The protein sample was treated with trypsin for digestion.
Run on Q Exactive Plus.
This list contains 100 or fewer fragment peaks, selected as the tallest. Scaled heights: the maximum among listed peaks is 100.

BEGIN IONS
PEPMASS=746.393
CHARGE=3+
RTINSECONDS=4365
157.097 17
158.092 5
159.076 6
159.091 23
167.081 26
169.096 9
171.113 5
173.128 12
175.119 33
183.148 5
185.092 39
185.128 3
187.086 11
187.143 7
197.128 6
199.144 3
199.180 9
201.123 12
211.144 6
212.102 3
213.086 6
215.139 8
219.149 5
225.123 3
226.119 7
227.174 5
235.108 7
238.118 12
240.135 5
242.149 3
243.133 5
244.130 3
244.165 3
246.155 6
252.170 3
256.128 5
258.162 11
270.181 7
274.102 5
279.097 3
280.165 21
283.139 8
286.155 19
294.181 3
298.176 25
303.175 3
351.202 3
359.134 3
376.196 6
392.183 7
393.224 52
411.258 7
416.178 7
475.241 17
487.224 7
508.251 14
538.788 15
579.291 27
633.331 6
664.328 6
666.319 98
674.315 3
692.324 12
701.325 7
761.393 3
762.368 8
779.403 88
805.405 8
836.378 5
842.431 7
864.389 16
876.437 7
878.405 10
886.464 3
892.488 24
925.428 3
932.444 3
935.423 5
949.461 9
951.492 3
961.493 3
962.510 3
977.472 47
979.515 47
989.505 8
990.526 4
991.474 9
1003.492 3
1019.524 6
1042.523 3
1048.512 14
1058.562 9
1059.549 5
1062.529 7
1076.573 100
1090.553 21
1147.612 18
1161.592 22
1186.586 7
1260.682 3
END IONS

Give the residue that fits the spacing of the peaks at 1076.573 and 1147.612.
Observed difference: 71.039. Matching residue: alanine (A). Residue mass: 71.037.

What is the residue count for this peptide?
The peptide is 20 residues long.

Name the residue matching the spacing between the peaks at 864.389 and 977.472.
The two peaks differ by 113.083; this matches leucine or isoleucine (L/I), residue mass 113.084.

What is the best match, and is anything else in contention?
- VWGDKDYLIAPSILSADFAR [high]

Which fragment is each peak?
- 175.12: y(1)
- 246.16: y(2)
- 393.22: y(3)
- 508.25: y(4)
- 579.29: y(5)
- 666.32: y(6)
- 779.40: y(7)
- 892.49: y(8)
- 979.52: y(9)
- 1076.57: y(10)
- 538.79: y(10)++
- 1147.61: y(11)
- 1260.68: y(12)
- 286.16: b(2)
- 701.33: b(6)
- 864.39: b(7)
- 977.47: b(8)
- 1090.55: b(9)
- 1161.59: b(10)
- 158.09: y(1)-NH3
- 376.20: y(3)-NH3
- 761.39: y(7)-H2O
- 1058.56: y(10)-H2O
- 1059.55: y(10)-NH3
- 258.16: a(2)
- 157.10: int PS-CO
- 159.08: int SA
- 167.08: int PS-H2O
- 169.10: int AP
- 173.13: int SI-CO
- 185.09: int PS
- 185.13: int IA
- 199.18: int LI-CO
- 201.12: int SI
- 227.17: int LI
- 238.12: int APS-H2O
- 244.13: int DK
- 256.13: int APS
- 274.10: int SAD
- 279.10: int DY
- 280.17: int PSI-H2O
- 298.18: int PSI
- 359.13: int WGD
- 392.18: int DYL
- 411.26: int PSIL
- 416.18: int GDKD
- 159.09: immonium W

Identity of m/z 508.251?
Ion y(4) is the peak at m/z 508.251: the last 4 residues (DFAR), charge 1+.

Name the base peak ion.
m/z 1076.573 is identified as y(10), representing the last 10 residues (PSILSADFAR), charge 1+.